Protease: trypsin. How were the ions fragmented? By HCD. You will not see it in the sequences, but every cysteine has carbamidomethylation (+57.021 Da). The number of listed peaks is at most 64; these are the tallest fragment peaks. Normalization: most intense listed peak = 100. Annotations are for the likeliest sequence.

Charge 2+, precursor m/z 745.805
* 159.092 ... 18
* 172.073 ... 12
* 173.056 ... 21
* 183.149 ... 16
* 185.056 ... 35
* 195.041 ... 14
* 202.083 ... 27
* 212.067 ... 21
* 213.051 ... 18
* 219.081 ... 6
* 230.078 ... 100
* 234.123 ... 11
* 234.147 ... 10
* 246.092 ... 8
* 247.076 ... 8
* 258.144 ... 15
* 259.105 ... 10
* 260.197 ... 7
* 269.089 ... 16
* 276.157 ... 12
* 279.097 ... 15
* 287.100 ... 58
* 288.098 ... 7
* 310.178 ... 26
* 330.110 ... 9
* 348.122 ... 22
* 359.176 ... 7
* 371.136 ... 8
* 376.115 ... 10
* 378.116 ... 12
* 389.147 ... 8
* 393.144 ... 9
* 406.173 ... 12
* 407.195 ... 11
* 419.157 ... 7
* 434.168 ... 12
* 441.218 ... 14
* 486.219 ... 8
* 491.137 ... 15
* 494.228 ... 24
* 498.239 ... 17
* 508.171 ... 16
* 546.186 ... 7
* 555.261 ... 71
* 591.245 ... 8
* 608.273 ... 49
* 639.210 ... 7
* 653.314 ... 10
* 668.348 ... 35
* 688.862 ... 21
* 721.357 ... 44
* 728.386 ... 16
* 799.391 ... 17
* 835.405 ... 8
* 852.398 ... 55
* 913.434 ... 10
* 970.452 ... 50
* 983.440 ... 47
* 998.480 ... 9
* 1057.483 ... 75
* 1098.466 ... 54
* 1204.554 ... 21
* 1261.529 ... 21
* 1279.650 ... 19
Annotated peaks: 276.157 -> y2 +EK, 407.195 -> y3 +M, 494.228 -> y4 +S, 608.273 -> y5 +N, 721.357 -> y6 +I, 852.398 -> y7 +M, 983.440 -> y8 +M, 1098.466 -> y9 +D, 1261.529 -> y10 +Y, 230.078 -> b2 +DN, 393.144 -> b3 +Y, 508.171 -> b4 +D, 639.210 -> b5 +M, 258.144 -> y2-18, 591.245 -> y5-17, 212.067 -> b2-18, 213.051 -> b2-17, 376.115 -> b3-17, 491.137 -> b4-17, 202.083 -> a2, 219.081 -> int. SM, 247.076 -> int. DM, 279.097 -> int. YD, 330.110 -> int. SME-18, 348.122 -> int. SME, 359.176 -> int. MIN, 378.116 -> int. DMM
Possible identities:
  DNYDMMINSMEK, probability 99%
Modifications: none
Formula: C60H95N15O23S3
Explained intensity: 47%
Probable second peptide in the scan: DGNFSGNMIGGMYK, charge 2, m/z 745.83; its peaks: 173.056 -> b2, 287.100 -> b3, 310.178 -> y2, 434.168 -> b4, 441.218 -> y3, 498.239 -> y4, 555.261 -> y5, 668.348 -> y6, 799.391 -> y7, 913.434 -> y8, 970.452 -> y9, 1057.483 -> y10, 1204.554 -> y11